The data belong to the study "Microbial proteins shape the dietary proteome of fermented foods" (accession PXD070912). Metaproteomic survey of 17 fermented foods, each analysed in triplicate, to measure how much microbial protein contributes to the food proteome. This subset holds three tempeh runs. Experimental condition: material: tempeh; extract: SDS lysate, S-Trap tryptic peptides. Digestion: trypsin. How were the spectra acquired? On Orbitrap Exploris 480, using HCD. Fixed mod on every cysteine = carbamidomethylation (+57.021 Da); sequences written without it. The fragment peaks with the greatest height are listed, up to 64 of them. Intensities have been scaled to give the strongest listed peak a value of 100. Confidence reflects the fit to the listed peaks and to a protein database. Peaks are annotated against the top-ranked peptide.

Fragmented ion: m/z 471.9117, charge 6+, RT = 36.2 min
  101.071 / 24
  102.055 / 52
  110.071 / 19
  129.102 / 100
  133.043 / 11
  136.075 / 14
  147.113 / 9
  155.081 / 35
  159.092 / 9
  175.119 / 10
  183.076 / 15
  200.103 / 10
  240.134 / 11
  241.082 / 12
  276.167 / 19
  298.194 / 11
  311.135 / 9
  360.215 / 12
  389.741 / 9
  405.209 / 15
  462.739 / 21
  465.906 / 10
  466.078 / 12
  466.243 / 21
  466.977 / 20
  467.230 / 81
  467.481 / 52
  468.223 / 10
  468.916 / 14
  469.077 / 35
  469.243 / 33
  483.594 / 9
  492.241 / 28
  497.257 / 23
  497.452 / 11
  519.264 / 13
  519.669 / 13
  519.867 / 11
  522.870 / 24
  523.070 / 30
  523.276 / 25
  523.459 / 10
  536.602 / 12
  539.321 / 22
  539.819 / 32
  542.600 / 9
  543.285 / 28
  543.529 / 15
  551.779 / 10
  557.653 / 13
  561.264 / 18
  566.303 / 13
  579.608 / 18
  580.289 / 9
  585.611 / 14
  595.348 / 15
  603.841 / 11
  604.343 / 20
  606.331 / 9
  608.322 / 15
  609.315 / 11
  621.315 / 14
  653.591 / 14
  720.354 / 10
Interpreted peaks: 175.119 y1 | 276.167 y2 | 405.209 y3 | 492.241 y4 | 720.354 y6 | 483.594 y13+++ | 200.103 b2 | 183.076 b2-NH3 | 311.135 b3-NH3 | 101.071 a1 | 469.077 parent-NH3^6 | 102.055 Imm-E | 110.071 Imm-H | 469.243 parent-NH3^6 iso1
Call: QAQETVHQAQKETATKAQKDISETR, probability 90%
Modifications: none
Chemical formula: C116H196N38O44
Error: -0.1 ppm
Explained intensity: 23%
Measured neutral mass: 2825.427 Da